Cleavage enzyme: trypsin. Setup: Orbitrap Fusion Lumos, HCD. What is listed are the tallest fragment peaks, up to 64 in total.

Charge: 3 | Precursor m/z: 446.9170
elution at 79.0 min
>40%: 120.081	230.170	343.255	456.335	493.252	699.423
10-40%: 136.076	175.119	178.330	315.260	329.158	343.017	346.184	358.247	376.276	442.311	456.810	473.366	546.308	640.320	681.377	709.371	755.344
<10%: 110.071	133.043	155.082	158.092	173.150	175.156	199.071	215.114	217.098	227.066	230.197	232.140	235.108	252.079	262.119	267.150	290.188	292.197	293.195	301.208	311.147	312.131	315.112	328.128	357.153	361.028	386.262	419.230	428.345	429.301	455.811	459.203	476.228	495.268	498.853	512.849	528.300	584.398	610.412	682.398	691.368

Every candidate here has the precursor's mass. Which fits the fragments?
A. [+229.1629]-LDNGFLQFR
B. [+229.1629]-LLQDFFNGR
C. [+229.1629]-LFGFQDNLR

The answer is B. Ion matches (b and y): 2 for A, 10 for B and 2 for C.

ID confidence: 99%
Ion assignments:
imm(F) 120.081
y1-NH3 158.092
y1 175.119
y2-NH3 215.114
tag ion 230.170
y2 232.140
int. FN 262.119
a1 315.260
y3-NH3 329.158
b1 343.255
y3 346.184
a2 428.345
b2 456.335
y4-NH3 476.228
y4 493.252
b3 584.398
y5 640.320
b4-NH3 682.398
b4 699.423
y6 755.344